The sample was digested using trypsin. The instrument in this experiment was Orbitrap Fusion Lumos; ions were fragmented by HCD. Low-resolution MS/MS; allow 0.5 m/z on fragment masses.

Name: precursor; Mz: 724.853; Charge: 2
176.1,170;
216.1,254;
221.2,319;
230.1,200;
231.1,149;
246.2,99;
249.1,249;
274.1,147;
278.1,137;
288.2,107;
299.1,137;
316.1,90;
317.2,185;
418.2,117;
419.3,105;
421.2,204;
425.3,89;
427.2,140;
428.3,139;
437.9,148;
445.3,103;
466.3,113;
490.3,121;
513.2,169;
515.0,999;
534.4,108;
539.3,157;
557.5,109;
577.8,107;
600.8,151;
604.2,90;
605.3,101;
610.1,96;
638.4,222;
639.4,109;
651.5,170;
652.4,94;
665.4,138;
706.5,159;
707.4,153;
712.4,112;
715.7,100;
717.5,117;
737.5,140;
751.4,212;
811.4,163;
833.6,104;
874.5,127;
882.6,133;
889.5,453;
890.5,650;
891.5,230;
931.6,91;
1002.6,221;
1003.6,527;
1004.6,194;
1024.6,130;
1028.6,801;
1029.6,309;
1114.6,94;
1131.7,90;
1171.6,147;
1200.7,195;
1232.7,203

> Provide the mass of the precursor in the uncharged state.
In daltons, 1447.691, from (m/z − 1.00728) × 2.

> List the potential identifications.
FTGDPGHVVNFMK
Estimated probability: 99%

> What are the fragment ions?
425.3,y3
539.3,y4
638.4,y5
737.5,y6
874.5,y7
437.9,y7++
931.6,y8
466.3,y8++
1028.6,y9
515.0,y9++
1200.7,y11
651.5,y12++
249.1,b2
421.2,b4
712.4,b7
811.4,b8
1024.6,b10
1171.6,b11
288.2,b3-H2O
221.2,a2
490.3,a5
278.1,y2 or a3
639.4,y5 iso1
1029.6,y9 iso1

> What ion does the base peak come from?
The identity of the m/z 515.0 peak is y9++: the last 9 residues (PGHVVNFMK), charge 2+.

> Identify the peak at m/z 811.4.
The signal at m/z 811.4 is annotated b8: the first 8 residues (FTGDPGHV), charge 1+.

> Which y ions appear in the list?
y3, y4, y5, y6, y7, y8, y9, y11 and y12.

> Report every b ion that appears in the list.
b2, b4, b7, b8, b10 and b11.